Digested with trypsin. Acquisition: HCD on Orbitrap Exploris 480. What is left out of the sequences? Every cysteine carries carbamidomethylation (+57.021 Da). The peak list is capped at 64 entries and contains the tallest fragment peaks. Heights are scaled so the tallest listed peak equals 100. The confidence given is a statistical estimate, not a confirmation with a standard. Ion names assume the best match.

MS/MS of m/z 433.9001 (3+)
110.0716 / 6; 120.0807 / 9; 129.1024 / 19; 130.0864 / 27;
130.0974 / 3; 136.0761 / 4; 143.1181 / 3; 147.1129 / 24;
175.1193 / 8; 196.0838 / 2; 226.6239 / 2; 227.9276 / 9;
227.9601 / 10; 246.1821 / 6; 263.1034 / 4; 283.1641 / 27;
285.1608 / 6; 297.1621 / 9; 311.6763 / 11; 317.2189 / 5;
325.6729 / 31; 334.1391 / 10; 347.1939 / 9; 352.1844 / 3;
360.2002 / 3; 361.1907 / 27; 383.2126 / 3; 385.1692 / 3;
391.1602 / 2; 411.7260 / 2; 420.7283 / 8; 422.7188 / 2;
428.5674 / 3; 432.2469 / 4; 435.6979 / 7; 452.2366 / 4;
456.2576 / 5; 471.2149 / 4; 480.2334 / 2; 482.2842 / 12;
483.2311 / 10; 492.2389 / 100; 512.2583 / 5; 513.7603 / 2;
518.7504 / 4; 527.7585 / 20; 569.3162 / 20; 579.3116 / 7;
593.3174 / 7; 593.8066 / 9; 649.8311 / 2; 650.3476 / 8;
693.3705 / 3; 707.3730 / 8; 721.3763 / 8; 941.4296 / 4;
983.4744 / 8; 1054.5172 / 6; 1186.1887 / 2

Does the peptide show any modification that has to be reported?
No, none to report.

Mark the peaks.
immonium H	110.0716
immonium F	120.0807
y1-H2O	129.1024
y1-NH3	130.0864
y1	147.1129
y2	246.1821
int(FD)	263.1034
b5++	297.1621
y3	317.2189
b6++	325.6729
int(AFD)	334.1391
b7-H2O++	352.1844
b7++	361.1907
int(GAFD)	391.1602
y8++	422.7188
y4	432.2469
b4	456.2576
y9++	480.2334
b9-H2O++	483.2311
b9++	492.2389
b10-H2O++	518.7504
b10++	527.7585
y5	579.3116
b5	593.3174
y11++	593.8066
prec++	650.3476
y7	707.3730
b7	721.3763
b9	983.4744
b10	1054.5172

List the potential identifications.
LARDHGAFDAVK
Estimated probability: 99%
Lower-ranked matches: none close

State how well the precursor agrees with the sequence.
Theoretical m/z 433.8983; mass error +4.1 ppm.

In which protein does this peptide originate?
C-1-tetrahydrofolate synthase, cytoplasmic (Mthfd1, A0AAX6QQE2, Heterocephalus glaber), residues 799 to 810 (shared; other genes: 1).

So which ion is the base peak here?
m/z 492.2389 is assigned as b9++, that is, the first 9 residues (LARDHGAFD), charge 2+.